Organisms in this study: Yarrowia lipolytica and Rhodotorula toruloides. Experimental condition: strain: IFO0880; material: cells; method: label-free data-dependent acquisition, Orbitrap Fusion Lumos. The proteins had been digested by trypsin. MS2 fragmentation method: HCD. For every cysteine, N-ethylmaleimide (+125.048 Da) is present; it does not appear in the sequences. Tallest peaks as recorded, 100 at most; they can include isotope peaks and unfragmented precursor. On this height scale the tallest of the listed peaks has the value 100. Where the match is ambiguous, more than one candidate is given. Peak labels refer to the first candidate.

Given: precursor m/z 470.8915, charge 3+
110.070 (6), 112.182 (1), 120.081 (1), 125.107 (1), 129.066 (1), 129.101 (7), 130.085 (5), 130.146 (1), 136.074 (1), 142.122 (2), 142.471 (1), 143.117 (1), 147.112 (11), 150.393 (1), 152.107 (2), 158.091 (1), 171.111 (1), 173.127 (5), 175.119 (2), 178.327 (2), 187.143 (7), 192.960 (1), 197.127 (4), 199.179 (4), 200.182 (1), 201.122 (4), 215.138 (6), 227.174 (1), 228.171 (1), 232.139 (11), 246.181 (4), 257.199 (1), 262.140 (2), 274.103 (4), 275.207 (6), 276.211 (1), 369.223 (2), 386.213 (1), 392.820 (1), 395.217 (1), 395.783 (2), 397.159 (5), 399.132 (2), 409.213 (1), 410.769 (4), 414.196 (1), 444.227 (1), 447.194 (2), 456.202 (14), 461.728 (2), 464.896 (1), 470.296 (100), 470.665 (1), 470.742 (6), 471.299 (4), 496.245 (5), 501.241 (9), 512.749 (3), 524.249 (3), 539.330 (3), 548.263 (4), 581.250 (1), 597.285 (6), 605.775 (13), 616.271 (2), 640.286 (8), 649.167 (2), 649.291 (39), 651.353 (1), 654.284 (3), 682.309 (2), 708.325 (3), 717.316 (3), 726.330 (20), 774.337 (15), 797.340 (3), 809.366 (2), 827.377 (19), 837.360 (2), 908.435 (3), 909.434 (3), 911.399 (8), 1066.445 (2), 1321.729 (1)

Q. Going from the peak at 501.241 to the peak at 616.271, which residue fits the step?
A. Observed difference: 115.030. Matching residue: aspartate (D). Residue mass: 115.027.

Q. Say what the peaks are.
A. 110.070 is imm. H | 158.091 is y1-NH3 | 173.127 is a2 | 175.119 is y1 | 201.122 is b2 | 232.139 is y2 | 274.103 is int SDA | 447.194 is y9-H2O++ | 456.202 is y9++ | 501.241 is y5 | 512.749 is y10++ | 548.263 is y11++ | 605.775 is y12++ | 616.271 is y6 | 640.286 is y13-H2O++ | 649.291 is y13++ | 717.316 is y7 | 774.337 is y8 | 911.399 is y9

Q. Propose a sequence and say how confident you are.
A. LSDALHGTDGPDGR
Confidence in the match: secure, 99%